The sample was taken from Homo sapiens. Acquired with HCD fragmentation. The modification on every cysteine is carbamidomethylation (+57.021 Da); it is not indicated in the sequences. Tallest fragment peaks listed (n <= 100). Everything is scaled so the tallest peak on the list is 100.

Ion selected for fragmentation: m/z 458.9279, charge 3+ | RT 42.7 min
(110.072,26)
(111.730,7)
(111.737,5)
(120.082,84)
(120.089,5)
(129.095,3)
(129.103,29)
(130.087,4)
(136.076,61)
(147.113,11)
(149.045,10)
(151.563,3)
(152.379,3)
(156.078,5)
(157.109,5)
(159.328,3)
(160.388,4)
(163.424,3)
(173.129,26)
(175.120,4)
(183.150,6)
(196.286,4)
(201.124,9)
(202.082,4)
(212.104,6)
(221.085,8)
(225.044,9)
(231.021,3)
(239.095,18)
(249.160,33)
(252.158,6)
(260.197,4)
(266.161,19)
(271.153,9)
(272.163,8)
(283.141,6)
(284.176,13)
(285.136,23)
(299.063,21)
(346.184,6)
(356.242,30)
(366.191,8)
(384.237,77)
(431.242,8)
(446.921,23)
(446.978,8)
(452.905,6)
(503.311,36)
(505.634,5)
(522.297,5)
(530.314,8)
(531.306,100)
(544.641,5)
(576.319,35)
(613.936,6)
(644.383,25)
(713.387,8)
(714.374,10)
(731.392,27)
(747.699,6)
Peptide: RNLFLSNVFHK
Confidence: very strong, 99%
Close rivals: none
Calculated mass: 1373.7568 Da
Mass error: +3.7 ppm
Intensity explained: 62%
Bonds covered: 8 of 10
From protein: Serpin B10 (SERPINB10, P48595)
Organism: Homo sapiens
Observed mass: 1373.762 Da
Order not fixed by the main ion series: R1-N2, S6-N7
Peaks accounted for: Imm-H at 110.072, Imm-F at 120.082, y1-H2O at 129.103, y1-NH3 at 130.087, y1 at 147.113, int(LS-CO) at 173.129, int(LS) at 201.124, int(SN) at 202.082, b4++ at 266.161, b2 at 271.153, y2 at 284.176, int(FH) at 285.136, a3 at 356.242, y6++ at 366.191, b3 at 384.237, y3 at 431.242, a4 at 503.311, y4 at 530.314, b4 at 531.306, b5 at 644.383, y6-H2O at 713.387, y6-NH3 at 714.374, y6 at 731.392